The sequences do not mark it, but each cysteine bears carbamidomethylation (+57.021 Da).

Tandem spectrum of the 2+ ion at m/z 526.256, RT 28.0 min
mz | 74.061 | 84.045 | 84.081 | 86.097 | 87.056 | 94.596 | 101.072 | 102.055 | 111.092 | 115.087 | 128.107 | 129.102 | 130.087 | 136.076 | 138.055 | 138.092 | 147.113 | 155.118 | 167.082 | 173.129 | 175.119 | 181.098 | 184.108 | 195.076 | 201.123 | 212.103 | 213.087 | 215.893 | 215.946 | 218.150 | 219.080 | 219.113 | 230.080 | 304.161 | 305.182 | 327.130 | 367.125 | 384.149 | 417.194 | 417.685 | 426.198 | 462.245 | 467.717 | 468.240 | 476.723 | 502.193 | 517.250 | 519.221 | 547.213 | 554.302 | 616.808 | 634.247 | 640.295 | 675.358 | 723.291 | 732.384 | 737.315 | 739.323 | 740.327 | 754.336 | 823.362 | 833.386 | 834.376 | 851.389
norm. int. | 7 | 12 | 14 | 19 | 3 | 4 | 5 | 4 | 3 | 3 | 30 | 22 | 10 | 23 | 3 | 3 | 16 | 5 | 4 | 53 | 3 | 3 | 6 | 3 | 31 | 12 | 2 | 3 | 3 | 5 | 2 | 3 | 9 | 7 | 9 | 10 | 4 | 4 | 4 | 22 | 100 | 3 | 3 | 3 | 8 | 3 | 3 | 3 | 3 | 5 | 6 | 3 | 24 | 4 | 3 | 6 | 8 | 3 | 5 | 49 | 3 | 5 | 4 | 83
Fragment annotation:
- 147.113: y(1)
- 218.150: y(2)
- 305.182: y(3)
- 468.240: y(4)
- 640.295: y(6)
- 754.336: y(7)
- 851.389: y(8)
- 426.198: y(8)²⁺
- 476.723: y(9)²⁺
- 201.123: b(2)
- 129.102: y(1)-H2O
- 130.087: y(1)-NH3
- 737.315: y(7)-NH3
- 833.386: y(8)-H2O
- 417.194: y(8)-H2O²⁺
- 417.685: y(8)-NH3²⁺
- 467.717: y(9)-H2O²⁺
- 173.129: a(2)
- 517.250: precursor-H2O²⁺
- 184.108: int(PN-CO)
- 212.103: int(PN)
- 327.130: int(PND)
- 384.149: int(PNDG)
- 547.213: int(PNDGY)
- 634.247: int(PNDGYS)
- 74.061: Imm-T
- 84.081: Imm-K-NH3
- 87.056: Imm-N
- 136.076: Imm-Y
Call: VTPNDGYSAK [99%]
Mods: none; Formula: C45H70N12O17; Bonds covered: 8 of 9; Protein's organism: Segatella baroniae; Residues whose order the peaks leave open: D5-G6

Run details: The sample derives from Segatella baroniae B14. Sample details: strain: B14; material: cells; medium: M2-B. Digestion protease: trypsin. Instrument: Q Exactive HF (fragmentation by HCD).